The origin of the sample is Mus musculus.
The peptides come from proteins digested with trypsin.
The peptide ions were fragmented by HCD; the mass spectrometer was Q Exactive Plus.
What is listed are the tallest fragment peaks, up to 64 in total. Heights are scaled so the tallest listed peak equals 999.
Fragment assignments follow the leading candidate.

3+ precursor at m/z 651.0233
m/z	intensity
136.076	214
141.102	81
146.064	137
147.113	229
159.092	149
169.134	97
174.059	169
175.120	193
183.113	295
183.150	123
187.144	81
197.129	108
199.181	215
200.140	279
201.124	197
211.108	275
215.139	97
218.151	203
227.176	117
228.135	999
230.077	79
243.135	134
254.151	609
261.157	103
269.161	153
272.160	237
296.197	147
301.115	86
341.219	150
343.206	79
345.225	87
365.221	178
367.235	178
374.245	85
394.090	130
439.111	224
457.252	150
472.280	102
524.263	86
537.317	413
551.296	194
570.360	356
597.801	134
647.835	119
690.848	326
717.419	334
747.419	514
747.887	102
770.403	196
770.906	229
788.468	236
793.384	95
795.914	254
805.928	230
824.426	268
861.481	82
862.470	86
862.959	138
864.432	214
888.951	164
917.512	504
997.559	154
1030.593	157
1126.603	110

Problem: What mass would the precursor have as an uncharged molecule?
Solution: With 1.00728 as the proton mass, (m/z − 1.00728) × 3 = 1950.048 Da.

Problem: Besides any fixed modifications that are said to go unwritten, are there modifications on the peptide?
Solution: None.

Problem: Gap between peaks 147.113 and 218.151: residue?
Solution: A difference of 71.038 is observed; it matches alanine (A), residue mass 71.037.

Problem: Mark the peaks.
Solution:
y1 +K 147.11
y2 +A 218.15
y3 +F 365.22
y3^2+ 183.11
y4 +W 551.30
y6 +PV 747.42
y8 +HI 997.56
y9 +E 1126.60
y13^2+ 770.40
y14^2+ +A 805.93
y15^2+ +L 862.47
b2 +LN 228.14
b3 +L 341.22
y2-17 201.12
b2-17 211.11
a2 200.14
int. GNE 301.12
imm(W) 159.09
y13^2+ M+1 770.91

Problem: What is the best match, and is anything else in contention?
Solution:
* LNLAGNEIEHIPVWFAK [secure, 99%]
Likely interfering peptide: GTLIEAFPVLGGK/2 at m/z 651.38, with y3 261.16, b3 272.16, y6 570.36, y8 788.47, y9 917.51, y10 1030.59